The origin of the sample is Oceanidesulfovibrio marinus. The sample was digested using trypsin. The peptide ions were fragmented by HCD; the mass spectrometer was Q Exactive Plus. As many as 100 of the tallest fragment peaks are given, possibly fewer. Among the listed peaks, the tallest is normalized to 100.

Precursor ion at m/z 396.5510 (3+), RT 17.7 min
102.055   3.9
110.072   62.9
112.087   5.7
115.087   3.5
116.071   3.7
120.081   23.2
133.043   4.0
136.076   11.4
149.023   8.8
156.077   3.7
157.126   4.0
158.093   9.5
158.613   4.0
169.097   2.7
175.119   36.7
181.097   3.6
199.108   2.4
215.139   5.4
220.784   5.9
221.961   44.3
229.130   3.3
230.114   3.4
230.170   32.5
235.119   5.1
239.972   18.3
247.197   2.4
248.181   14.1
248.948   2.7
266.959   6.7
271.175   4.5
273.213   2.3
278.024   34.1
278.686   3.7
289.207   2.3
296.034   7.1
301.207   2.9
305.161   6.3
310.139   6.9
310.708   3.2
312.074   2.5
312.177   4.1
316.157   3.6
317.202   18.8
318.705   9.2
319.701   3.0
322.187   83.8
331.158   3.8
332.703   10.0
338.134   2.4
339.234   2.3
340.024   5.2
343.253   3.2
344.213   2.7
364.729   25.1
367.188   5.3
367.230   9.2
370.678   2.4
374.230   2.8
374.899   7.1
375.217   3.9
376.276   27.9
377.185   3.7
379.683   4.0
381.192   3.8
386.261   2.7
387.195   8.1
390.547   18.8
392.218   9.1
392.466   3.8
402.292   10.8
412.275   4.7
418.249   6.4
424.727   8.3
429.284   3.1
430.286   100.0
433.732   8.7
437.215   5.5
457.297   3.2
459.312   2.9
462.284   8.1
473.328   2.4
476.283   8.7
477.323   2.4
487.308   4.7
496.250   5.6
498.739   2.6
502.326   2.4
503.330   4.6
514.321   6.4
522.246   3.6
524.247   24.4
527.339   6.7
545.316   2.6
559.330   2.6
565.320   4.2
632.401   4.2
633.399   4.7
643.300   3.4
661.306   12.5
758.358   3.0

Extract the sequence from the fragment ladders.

Neutral mass 1186.631 Da (precursor m/z 396.5510, 3+).

y ladder, starting at 19.018 for water plus a proton, read from the C-terminus:
y1 175.119: +156.101 = R
y2 322.187: +147.068 = F
y3 437.215: +115.028 = D
y4 524.247: +87.032 = S
y5 661.306: +137.059 = H
y6 758.358: +97.052 = P
Going from the last y ion to the whole peptide (MH+): 429.28 = a gap that fits L/I + S, or T + V, after taking off the terminal +229.16 (order open)

b ions, from the N-terminus, starting at a proton (1.007):
b1 317.202: +316.195 = S with the terminal +229.16
b2 430.286: +113.084 = L/I
b3 527.339: +97.053 = P

The peptide in the match is [TMT6plex]-SLPHSDFR, at 1186.630 Da by calculation. Note that the steps do not separate L from I.

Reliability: confident, 99%
What each peak is: 110.07 (Imm-H) | 112.09 (Imm-R-NH3) | 120.08 (Imm-F) | 158.09 (y1-NH3) | 175.12 (y1) | 230.17 (intact tag) | 235.12 (int. PH) | 289.21 (a1) | 305.16 (y2-NH3) | 317.20 (b1) | 322.19 (y2) | 331.16 (y5++) | 332.70 (b4++) | 370.68 (y6-H2O++) | 379.68 (y6++) | 390.55 (p-H2O+++) | 402.29 (a2) | 412.28 (b2-H2O) | 424.73 (b6-H2O++) | 430.29 (b2) | 433.73 (b6++) | 437.22 (y3) | 524.25 (y4) | 527.34 (b3) | 643.30 (y5-H2O) | 661.31 (y5) | 758.36 (y6)